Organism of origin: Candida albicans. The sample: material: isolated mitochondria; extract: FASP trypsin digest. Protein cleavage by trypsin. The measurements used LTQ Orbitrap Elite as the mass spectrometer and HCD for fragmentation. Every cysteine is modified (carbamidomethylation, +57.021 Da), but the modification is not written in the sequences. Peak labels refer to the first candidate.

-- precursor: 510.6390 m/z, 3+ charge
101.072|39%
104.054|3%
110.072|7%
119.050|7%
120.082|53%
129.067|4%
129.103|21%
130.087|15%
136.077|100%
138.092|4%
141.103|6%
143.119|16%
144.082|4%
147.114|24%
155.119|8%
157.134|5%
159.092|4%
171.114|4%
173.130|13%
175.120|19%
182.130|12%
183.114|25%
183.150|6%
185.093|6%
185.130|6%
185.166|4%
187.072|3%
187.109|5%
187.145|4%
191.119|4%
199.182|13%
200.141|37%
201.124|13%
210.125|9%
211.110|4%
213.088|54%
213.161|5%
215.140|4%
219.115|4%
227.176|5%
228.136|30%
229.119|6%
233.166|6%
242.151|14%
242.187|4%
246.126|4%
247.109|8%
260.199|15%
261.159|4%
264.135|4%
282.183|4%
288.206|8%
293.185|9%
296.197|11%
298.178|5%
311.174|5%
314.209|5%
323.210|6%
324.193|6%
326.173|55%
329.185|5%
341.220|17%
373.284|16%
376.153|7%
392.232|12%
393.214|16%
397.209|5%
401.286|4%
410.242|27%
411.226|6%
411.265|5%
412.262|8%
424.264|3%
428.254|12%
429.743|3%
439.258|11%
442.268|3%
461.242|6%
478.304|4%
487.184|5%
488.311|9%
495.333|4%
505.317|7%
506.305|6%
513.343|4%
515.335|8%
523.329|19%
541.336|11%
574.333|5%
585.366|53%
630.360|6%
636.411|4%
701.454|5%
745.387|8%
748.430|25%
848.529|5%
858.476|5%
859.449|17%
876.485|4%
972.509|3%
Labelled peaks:
101.072: a1
129.103: y1-H2O
130.087: y1-NH3
136.077: imm(Y)
147.114: y1
173.130: internal-LS-CO
183.114: internal-LS-H2O
185.093: internal-PD-CO
185.166: internal-VL-CO
187.145: y3^2
199.182: internal-LL-CO
200.141: a2
201.124: internal-LS
210.125: b2-H2O
211.110: b2-NH3
213.088: internal-PD
213.161: internal-VL
227.176: internal-LL
228.136: b2
229.119: internal-DL
242.151: internal-LQ
242.187: y2-H2O
260.199: y2
293.185: y5^2
296.197: internal-LSL-H2O
314.209: internal-LSL
323.210: b3-H2O
324.193: b3-NH3
326.173: internal-PDL
341.220: b3
373.284: y3
376.153: internal-YPD
410.242: b4-H2O
411.226: b4-NH3
428.254: b4
429.743: y7-H2O^2
439.258: internal-PDLL
442.268: internal-SLLQ
488.311: y4
513.343: a5
523.329: b5-H2O
541.336: b5
585.366: y5
636.411: b6-H2O
748.430: y6
858.476: y7-H2O
859.449: y7-NH3
876.485: y7
Hits:
1) QVLSLLQYPDLLK - secure, 99%
Calculated mass: 1528.8865 Da; Precursor mass error: +5.7 ppm; Bond coverage: 11 of 12; Protein: Glutamate pyruvate transaminase (ALT1, A0A1D8PJP4); Measured neutral mass: 1528.895 Da
Likely interfering peptide: NLIAFLNDDNLIR (3+, m/z 510.95): y1 175.120, y2 288.206, y3 401.286, y4 515.335, y5 630.360, y6 745.387